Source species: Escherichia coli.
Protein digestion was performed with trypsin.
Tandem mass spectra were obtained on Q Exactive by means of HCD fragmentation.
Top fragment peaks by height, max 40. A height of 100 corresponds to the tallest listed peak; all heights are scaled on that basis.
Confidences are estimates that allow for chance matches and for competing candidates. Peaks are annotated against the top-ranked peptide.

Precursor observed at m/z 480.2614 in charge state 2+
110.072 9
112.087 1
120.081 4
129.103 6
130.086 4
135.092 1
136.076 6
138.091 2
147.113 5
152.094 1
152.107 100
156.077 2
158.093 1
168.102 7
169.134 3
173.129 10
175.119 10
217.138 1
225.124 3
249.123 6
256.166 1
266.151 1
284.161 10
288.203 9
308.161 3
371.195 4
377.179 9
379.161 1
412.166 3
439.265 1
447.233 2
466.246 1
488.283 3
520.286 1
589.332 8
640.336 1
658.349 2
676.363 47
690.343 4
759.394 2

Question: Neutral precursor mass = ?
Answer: Taking the proton mass 1.00728 off the m/z and then multiplying by 2 gives 958.508 Da.

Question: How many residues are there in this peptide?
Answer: 8 residues in total.

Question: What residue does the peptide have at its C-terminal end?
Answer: Arginine [R].

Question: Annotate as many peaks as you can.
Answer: 175.119 (y1 +R), 288.203 (y2 +I), 488.283 (y4 +AE), 589.332 (y5 +T), 676.363 (y6 +S), 284.161 (b2 +SK[Crotonyl]), 371.195 (b3 +S), 158.093 (y1-NH3), 658.349 (y6-H2O), 266.151 (b2-H2O), 256.166 (a2), 112.087 (R-NH3 immonium)

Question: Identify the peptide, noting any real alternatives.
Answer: SK[Crotonyl]STAEIR
Certainty: 99%
Other contenders: none